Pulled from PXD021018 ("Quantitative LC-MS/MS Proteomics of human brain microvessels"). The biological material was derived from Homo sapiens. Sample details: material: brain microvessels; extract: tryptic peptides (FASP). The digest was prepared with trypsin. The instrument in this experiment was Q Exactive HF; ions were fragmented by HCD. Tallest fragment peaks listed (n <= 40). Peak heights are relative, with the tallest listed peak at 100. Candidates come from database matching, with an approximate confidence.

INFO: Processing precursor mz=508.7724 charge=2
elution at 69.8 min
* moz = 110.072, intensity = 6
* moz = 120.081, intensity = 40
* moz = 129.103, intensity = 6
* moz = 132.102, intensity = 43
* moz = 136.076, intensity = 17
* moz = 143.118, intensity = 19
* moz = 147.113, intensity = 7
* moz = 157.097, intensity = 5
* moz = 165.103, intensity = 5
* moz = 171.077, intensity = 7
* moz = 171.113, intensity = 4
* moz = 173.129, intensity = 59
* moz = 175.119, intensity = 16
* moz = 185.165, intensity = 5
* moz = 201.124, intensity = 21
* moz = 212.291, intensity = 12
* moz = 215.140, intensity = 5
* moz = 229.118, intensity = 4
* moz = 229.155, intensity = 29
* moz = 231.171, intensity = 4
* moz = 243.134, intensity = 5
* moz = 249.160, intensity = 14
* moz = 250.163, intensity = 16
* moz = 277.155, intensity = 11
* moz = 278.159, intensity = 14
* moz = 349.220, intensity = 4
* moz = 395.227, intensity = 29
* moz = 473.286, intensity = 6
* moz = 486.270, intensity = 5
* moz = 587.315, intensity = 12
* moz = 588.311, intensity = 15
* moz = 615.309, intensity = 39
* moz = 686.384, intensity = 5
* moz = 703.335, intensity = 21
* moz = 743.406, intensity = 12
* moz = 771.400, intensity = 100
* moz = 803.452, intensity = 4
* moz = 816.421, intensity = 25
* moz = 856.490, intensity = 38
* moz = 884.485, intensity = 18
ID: SLLDDANLR 0.70; or SLLDLENGR 0.30
Different peptides fit this precursor.
Peak labels (best match):
173.129: a(2)
175.119: y(1)
201.124: b(2)
473.286: y(4)
588.311: y(5)
703.335: y(6)
816.421: y(7)